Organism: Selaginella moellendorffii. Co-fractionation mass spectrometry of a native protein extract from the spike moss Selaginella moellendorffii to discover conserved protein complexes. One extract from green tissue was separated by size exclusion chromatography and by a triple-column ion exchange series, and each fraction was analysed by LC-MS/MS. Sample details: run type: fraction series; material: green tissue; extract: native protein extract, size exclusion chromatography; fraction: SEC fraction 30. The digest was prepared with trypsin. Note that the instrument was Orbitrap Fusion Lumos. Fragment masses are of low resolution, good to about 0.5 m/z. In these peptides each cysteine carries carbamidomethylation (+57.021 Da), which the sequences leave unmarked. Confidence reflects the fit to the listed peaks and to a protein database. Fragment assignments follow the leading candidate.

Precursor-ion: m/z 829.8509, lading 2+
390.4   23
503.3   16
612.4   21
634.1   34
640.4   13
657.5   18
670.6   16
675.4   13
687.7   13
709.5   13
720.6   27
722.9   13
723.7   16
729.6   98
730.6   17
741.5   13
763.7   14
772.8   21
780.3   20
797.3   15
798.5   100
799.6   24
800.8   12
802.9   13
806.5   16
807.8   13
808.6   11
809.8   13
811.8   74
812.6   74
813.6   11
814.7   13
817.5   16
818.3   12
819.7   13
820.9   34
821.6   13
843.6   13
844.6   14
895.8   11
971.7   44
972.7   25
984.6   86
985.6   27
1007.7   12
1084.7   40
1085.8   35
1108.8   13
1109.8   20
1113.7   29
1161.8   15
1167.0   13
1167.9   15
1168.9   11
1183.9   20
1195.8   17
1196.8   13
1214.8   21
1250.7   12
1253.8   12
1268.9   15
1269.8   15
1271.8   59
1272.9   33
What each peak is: 612.4 is y5; 741.5 is y6 +E; 798.5 is y7 +G; 984.6 is y8 +W; 1113.7 is y9 +E; 1214.8 is y10 +T; 1271.8 is y11 +G; 729.6 is y12++ +W; 675.4 is b6; 657.5 is b6-H2O; 843.6 is b7-H2O; 820.9 is p-H2O++; 799.6 is y7 iso1; 985.6 is y8 iso1; 1272.9 is y11 iso1
Best hit: NSWGTEWGENGYMK
Confidence in the match: 99%
Formula: C73H99N19O24S | Mass error: +2.5 ppm | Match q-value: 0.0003